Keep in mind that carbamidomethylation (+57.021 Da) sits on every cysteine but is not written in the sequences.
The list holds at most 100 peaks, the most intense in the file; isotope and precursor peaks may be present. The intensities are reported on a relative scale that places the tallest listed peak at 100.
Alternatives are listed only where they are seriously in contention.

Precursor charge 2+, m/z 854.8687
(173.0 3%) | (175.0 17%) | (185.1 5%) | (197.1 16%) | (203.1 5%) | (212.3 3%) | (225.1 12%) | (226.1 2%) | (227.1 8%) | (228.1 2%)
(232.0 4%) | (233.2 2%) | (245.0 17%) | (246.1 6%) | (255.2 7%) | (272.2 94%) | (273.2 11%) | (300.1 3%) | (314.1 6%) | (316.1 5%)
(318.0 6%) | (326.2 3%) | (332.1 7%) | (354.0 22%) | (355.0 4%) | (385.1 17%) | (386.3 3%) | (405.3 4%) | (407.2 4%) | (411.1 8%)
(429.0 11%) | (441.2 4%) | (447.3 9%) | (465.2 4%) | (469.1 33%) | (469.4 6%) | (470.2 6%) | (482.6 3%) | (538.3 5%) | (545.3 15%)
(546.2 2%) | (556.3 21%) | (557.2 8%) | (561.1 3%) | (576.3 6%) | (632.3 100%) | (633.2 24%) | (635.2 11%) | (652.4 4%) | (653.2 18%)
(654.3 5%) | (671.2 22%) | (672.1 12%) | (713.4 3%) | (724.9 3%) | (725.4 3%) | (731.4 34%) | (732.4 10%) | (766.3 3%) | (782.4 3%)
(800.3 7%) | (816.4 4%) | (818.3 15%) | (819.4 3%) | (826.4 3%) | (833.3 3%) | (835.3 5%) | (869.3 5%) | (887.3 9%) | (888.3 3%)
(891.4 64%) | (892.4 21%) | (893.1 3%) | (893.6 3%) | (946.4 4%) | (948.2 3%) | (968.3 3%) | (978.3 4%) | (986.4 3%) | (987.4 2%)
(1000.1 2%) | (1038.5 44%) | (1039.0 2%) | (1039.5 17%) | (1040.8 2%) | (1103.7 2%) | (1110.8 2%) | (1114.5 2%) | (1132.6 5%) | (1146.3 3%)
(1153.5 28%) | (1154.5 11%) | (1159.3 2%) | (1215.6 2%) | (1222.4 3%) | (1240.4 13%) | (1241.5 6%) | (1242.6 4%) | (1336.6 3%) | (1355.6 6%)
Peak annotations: [(175.0, "y1"), (272.2, "y2"), (385.1, "y3"), (545.3, "y4"), (632.3, "y5"), (731.4, "y6"), (891.4, "y7"), (1038.5, "y8"), (1153.5, "y9"), (1240.4, "y10"), (1355.6, "y11"), (225.1, "b2"), (354.0, "b3"), (469.1, "b4"), (556.3, "b5"), (671.2, "b6"), (818.3, "b7"), (978.3, "b8"), (255.2, "y2-NH3"), (713.4, "y6-H2O"), (538.3, "b5-H2O"), (653.2, "b6-H2O"), (800.3, "b7-H2O"), (197.1, "a2"), (326.2, "a3"), (441.2, "a4"), (355.0, "b3 13C"), (386.3, "y3 13C"), (546.2, "y4 13C"), (557.2, "b5 13C"), (633.2, "y5 13C"), (672.1, "b6 13C"), (732.4, "y6 13C"), (819.4, "b7 13C"), (892.4, "y7 13C"), (1154.5, "y9 13C"), (1241.5, "y10 13C")]
Hits:
1. (-17.03)-QIEDSDFCVSCIPR (99%)
Mods: cyclisation to pyroglutamate on the N-terminus | Calculated mass: 1707.7233 Da | Precursor error: -0.2 ppm | Explained intensity: 71% | Bond coverage: 12 of 13 | Precursor neutral mass: 1707.723 Da | Order not fixed by the main ion series: Q1-I2

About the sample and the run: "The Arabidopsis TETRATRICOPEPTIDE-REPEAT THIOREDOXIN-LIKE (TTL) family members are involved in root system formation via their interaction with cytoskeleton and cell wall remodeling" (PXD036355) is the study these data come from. The sample under study is from Arabidopsis thaliana. Recorded for this sample: material: seedlings (2-week-old); extract: anti-GFP immunoprecipitate. The digest was prepared with trypsin. The mass spectrometer was Orbitrap Fusion. Fragments were measured at unit resolution, so match them within 0.5 m/z.